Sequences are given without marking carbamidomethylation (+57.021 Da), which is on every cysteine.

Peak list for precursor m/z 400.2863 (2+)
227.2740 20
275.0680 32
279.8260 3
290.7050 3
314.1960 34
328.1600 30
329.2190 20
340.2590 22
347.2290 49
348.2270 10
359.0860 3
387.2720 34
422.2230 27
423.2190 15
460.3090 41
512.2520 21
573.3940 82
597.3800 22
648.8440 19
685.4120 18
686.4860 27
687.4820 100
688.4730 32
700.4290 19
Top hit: LILILSK
Match probability: 80%
Other possibilities: LLLILSK, 15%
The sequence fits with Ile and with Leu.
Precursor neutral mass: 798.558 Da
Peaks accounted for (best match):
m/z 573.3940: y5
m/z 347.2290: y3
m/z 460.3090: y4
m/z 686.4860: y6
m/z 340.2590: b3
m/z 329.2190: y3-H2O

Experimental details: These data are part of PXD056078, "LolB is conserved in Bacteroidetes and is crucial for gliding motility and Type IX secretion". Sample origin: Flavobacterium johnsoniae. Digestion of the proteins employed trypsin. Analysis was carried out on timsTOF Pro.